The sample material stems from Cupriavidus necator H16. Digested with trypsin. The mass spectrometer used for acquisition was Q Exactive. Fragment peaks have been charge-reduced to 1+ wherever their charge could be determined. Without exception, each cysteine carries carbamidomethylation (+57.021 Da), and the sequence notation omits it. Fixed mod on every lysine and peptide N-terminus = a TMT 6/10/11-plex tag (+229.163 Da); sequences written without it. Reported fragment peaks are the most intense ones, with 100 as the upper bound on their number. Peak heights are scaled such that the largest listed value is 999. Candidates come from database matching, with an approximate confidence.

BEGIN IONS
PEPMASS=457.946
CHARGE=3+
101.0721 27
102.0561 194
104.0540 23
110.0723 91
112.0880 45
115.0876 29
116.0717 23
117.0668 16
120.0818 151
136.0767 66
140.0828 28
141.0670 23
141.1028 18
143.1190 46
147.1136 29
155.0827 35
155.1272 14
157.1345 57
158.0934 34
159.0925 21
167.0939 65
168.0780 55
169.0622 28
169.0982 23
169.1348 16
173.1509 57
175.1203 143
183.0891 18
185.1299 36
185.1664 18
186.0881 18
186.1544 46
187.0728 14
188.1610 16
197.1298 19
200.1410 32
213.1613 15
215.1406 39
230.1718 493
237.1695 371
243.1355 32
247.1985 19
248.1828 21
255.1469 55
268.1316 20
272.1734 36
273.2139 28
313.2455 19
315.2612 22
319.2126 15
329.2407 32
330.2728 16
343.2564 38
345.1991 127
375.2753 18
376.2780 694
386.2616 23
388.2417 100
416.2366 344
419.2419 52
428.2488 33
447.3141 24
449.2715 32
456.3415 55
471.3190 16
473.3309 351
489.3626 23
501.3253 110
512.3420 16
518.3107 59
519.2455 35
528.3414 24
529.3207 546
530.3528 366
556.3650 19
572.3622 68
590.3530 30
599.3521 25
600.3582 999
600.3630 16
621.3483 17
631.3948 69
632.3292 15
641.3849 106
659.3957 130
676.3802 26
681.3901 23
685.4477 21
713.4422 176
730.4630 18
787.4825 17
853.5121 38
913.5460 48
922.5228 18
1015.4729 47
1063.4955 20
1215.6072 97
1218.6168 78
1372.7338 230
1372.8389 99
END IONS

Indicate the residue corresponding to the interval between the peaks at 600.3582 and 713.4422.
The distance between the peaks is 113.0840, which fits the residue mass of leucine or isoleucine (L/I), 113.0841.

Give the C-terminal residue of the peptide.
K = lysine.

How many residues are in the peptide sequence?
The peptide is 9 residues long.

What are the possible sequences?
{"DAIAIEGPK": 0.99}

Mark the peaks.
600.3582 b4, 376.2780 y1, 529.3207 b3, 230.1718 tag ion, 237.1695 y2^2, 530.3528 y3, 473.3309 y2, 416.2366 b2, 102.0561 immonium E, 713.4422 b5, 659.3957 y4, 345.1991 b1, 501.3253 a3, 641.3849 y4-H2O, 388.2417 a2, 572.3622 a4, 157.1345 internal-AI-CO, 215.1406 internal-IE-CO, 185.1299 internal-AI, 155.0827 internal-GP, 243.1355 internal-IE, 169.0622 internal-EG-H2O, 685.4477 a5, 512.3420 y3-H2O, 187.0728 internal-EG

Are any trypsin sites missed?
No.